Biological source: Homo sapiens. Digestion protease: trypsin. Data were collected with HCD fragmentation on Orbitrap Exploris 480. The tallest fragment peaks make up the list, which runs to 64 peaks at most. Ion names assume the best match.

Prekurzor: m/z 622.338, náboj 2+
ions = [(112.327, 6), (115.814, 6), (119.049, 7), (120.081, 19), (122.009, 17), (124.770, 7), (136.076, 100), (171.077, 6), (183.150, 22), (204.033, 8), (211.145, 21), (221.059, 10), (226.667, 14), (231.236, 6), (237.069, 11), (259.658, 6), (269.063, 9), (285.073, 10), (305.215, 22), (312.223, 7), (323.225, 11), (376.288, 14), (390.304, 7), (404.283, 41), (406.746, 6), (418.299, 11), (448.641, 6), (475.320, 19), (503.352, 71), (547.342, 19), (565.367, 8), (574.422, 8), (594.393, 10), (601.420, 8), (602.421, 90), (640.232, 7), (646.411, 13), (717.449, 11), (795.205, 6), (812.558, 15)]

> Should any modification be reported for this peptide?
Yes, as follows: a TMTpro tag on the N-terminus and methylthio (MMTS) blocking on C7.

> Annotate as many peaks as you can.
[(136.076, "imm(Y)"), (602.421, "b3"), (503.352, "b2"), (404.283, "b1"), (183.150, "internal-PI-CO"), (305.215, "cleaved tag"), (211.145, "internal-PI"), (812.558, "b5"), (376.288, "a1"), (269.063, "y2"), (574.422, "a3")]

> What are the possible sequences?
[TMTpro]-VVVPIYC[Methylthio]T
Reliability: 95%

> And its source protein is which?
Calcium homeostasis endoplasmic reticulum protein (CHERP, Q8IWX8), residues 240 to 247.